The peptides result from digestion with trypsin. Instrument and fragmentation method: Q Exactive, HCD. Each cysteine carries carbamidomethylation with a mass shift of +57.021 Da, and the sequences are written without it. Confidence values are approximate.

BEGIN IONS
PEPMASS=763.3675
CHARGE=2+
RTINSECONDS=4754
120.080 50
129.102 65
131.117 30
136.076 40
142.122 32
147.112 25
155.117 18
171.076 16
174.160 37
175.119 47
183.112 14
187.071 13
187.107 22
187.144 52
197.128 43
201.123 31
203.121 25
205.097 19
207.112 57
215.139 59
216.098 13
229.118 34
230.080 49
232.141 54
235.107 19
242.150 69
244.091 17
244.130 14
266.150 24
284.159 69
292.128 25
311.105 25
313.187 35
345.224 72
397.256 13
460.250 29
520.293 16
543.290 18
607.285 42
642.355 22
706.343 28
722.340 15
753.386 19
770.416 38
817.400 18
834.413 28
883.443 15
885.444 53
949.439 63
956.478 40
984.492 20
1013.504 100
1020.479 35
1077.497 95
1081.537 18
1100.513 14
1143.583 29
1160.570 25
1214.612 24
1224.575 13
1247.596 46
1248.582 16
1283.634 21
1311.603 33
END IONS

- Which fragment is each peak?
  175.119 y1 +R | 232.141 y2 +G | 345.224 y3 +L | 460.250 y4 +D | 607.285 y5 +M(+15.99) | 834.413 y7 +QV | 949.439 y8 +D | 1020.479 y9 +A | 1077.497 y10 +G | 1224.575 y11 +F | 1311.603 y12 +S | 215.139 b2 +LT | 543.290 y5-CH4SO | 642.355 y6-CH4SO | 770.416 y7-CH4SO | 885.444 y8-CH4SO | 956.478 y9-CH4SO | 1013.504 y10-CH4SO | 1160.570 y11-CH4SO | 1247.596 y12-CH4SO | 197.128 b2-H2O | 284.159 b3-H2O | 187.144 a2 | 244.091 GAD internal | 292.128 SFG internal | 120.080 imm(F)

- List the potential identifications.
  LTSFGADQVM(+15.99)DLGR
Confidence: almost certain

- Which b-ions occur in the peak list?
  b2.

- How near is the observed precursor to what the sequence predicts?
  The mass error is -2.5 ppm, as the calculated m/z is 763.3694.